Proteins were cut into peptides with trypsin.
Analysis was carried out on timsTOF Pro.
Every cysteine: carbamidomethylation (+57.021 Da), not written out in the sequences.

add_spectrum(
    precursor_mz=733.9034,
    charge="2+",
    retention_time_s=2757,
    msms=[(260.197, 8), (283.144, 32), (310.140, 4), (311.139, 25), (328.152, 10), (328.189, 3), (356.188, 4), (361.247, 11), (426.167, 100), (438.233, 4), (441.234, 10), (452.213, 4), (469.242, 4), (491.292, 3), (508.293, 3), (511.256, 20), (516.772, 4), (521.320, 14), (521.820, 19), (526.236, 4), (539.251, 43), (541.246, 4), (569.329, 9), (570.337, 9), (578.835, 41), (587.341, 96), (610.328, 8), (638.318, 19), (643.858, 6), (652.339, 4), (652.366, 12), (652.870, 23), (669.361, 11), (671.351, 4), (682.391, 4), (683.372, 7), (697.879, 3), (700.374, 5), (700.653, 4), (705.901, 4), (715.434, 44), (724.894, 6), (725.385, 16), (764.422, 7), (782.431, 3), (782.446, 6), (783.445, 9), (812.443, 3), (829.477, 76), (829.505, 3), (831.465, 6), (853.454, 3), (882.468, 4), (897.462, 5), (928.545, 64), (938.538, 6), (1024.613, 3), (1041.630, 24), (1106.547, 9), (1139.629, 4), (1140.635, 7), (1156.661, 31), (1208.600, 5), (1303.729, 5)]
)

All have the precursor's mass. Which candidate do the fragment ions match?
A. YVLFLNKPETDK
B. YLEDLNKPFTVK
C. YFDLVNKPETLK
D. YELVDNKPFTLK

Final answer: C, YFDLVNKPETLK. b and y ion matches: 2 for A, 2 for B, 17 for C and 5 for D.

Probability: 99%
Matched peaks: 260.197: y2, 283.144: a2, 310.140: int(PET-H2O), 311.139: b2, 328.152: int(PET), 328.189: int(DLV), 361.247: y3, 426.167: b3, 441.234: int(PETL), 469.242: int(NKPE), 511.256: a4, 521.320: y9++, 539.251: b4, 569.329: y5-H2O, 578.835: y10++, 587.341: y5, 610.328: a5, 638.318: b5, 643.858: y11-NH3++, 652.339: b11-NH3++, 652.366: y11++, 715.434: y6, 724.894: p-H2O++, 725.385: p-NH3++, 812.443: y7-NH3, 829.477: y7, 928.545: y8, 1024.613: y9-NH3, 1041.630: y9, 1106.547: b9, 1139.629: y10-NH3, 1156.661: y10, 1303.729: y11